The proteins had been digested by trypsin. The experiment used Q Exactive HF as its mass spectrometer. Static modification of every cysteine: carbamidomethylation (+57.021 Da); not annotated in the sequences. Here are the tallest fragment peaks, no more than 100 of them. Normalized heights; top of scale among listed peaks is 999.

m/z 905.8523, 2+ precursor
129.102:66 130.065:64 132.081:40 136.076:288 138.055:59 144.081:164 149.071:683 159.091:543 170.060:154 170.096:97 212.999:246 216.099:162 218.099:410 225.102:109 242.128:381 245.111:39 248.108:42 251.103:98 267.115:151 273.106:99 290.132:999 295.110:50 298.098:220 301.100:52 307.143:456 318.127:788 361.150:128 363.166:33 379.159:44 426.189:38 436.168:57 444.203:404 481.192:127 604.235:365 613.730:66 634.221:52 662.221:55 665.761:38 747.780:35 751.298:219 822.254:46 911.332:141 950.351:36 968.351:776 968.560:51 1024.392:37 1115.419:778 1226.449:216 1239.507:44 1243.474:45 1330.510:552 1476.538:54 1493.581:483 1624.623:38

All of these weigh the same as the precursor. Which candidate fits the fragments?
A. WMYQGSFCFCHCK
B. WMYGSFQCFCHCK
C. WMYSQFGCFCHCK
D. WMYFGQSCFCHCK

(C)
How many b and y ions match? 11 for A, 11 for B, 14 for C and 11 for D.

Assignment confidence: 99%
Ion assignments: [(307.143, "y2"), (444.203, "y3"), (604.235, "y4"), (751.298, "y5"), (911.332, "y6"), (968.351, "y7"), (1115.419, "y8"), (1243.474, "y9"), (1330.510, "y10"), (665.761, "y10(2+)"), (1493.581, "y11"), (1624.623, "y12"), (318.127, "b2"), (481.192, "b3"), (129.102, "y1-18"), (426.189, "y3-18"), (1226.449, "y9-17"), (613.730, "y9-17(2+)"), (1476.538, "y11-17"), (290.132, "a2"), (216.099, "internal-SQ"), (251.103, "internal-YS"), (267.115, "internal-MY-28"), (295.110, "internal-MY"), (298.098, "internal-CH"), (361.150, "internal-YSQ-18"), (363.166, "internal-SQF"), (379.159, "internal-YSQ"), (136.076, "immonium Y"), (159.091, "immonium W")]